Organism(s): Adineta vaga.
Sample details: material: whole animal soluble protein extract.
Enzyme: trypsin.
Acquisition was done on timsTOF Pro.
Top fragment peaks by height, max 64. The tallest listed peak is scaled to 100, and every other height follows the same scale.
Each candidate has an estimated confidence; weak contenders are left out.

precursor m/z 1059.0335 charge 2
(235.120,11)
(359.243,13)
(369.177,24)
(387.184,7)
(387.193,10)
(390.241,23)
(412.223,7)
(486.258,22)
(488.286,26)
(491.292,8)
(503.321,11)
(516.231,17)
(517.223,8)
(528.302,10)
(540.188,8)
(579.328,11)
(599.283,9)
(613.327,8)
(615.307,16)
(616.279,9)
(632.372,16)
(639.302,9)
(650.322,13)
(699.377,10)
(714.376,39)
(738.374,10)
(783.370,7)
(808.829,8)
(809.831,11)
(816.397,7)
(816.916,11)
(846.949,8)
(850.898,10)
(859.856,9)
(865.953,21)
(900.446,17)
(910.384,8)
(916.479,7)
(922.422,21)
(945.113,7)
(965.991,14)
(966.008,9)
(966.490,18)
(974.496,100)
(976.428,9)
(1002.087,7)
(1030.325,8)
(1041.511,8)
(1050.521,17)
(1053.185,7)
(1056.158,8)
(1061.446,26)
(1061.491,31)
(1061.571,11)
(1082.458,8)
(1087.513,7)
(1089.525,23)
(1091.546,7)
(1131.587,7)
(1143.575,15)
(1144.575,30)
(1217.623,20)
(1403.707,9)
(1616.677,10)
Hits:
#1 ADTVVEVWKDPYPEELAR - 99%
PTMs: none | Chemical formula: C96H145N23O31 | Monoisotopic mass: 2116.0477 Da | Mass error: +2.2 ppm | Explained intensity: 45% | Precursor neutral mass: 2116.052 Da | Residues whose order the peaks leave open: A1-D2, T3-V4, P11-Y12, P13-E14, L16-R18
Labelled peaks:
359.243 → y3+
369.177 → b4-H2O+
387.184 → b4+
486.258 → b5+
488.286 → y4+
615.307 → b6+
714.376 → b7+
816.397 → y13++
865.953 → y14++
900.446 → b8+
965.991 → y16++
966.490 → y16++ M+1
974.496 → y8+
1050.521 → precursor-NH3++
1089.525 → y9+
1143.575 → b10+
1217.623 → y10+
1403.707 → b12+